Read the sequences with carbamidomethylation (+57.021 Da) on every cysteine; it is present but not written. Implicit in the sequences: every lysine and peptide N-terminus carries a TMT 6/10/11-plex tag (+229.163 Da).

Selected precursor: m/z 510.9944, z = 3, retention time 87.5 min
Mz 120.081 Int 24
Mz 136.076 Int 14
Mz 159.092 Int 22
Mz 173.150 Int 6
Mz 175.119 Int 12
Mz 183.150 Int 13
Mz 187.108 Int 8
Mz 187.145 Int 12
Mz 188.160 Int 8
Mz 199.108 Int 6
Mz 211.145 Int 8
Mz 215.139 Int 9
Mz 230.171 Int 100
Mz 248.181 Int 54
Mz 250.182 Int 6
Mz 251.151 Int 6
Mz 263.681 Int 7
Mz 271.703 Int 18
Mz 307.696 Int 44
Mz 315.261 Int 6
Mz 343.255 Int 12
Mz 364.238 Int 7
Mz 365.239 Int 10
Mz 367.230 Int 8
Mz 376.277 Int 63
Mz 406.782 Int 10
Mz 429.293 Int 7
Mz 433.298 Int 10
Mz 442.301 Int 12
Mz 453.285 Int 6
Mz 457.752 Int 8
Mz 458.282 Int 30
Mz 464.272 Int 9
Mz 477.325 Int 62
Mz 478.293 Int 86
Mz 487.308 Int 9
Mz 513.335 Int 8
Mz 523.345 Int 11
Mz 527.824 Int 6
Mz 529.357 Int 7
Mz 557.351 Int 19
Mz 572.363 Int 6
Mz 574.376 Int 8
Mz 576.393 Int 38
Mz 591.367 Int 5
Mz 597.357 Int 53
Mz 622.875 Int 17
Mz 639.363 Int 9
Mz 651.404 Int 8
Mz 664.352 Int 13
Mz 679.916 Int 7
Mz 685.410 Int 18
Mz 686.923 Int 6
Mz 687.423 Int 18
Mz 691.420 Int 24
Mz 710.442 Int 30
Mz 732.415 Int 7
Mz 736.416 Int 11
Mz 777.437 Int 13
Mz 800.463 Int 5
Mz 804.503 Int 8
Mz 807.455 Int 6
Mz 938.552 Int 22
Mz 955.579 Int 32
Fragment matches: y1+ 376.277, y2+ 477.325, y3+ 576.393, y4+ 691.420, y5+ 804.503, b1+ 343.255, b2++ 250.182, b3++ 307.696, b4++ 364.238, b6+ 955.579, b6++ 478.293, b7++ 527.824, b3-NH3+ 597.357, b4-NH3+ 710.442, b6-NH3+ 938.552, a1+ 315.261, tag ion 230.171
Ranking:
#1 IRDLLDVTK | 0.99
Modifications: only the fixed ones
Chemical formula: C63[13C]8H125N15[15N]2O19
Theoretical neutral mass: 1529.9547 Da
Bonds covered: 8 of 8
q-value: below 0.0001
Neutral mass: 1529.961 Da

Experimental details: The sample was sourced from Mus musculus. Sample details: material: spinal cord, Triton X-100 insoluble fraction; extract: 0.5% Triton X-100 insoluble fraction. Cleavage enzyme: trypsin. The instrument was Orbitrap Fusion Lumos.